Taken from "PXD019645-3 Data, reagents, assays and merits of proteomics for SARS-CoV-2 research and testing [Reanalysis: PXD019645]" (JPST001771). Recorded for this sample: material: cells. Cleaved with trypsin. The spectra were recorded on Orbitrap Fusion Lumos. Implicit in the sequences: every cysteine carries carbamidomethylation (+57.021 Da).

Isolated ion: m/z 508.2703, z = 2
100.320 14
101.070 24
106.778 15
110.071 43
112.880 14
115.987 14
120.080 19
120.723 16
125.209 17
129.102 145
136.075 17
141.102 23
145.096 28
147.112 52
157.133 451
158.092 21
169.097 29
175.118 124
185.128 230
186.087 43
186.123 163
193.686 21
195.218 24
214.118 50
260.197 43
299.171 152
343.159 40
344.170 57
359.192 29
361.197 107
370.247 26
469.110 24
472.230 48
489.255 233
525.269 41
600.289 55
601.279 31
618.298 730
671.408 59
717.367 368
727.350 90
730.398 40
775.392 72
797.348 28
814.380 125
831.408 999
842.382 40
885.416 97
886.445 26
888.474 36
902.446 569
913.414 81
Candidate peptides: {"LANVEQWR": "99%"}
PTMs: none
Formula: C45H70N14O13
Calculated mass: 1014.5247 Da
Backbone bonds with an ion: 7 of 7
Observed mass: 1014.526 Da
Stretches of unproven order: none
Interpreted peaks: 175.118: y1 | 361.197: y2 | 489.255: y3 | 618.298: y4 | 717.367: y5 | 831.408: y6 | 902.446: y7 | 185.128: b2 | 299.171: b3 | 158.092: y1-17 | 344.170: y2-17 | 472.230: y3-17 | 600.289: y4-18 | 814.380: y6-17 | 885.416: y7-17 | 157.133: a2 | 186.087: int. AN | 186.123: int. NV-28 | 214.118: int. NV | 343.159: int. NVE | 101.070: imm(Q)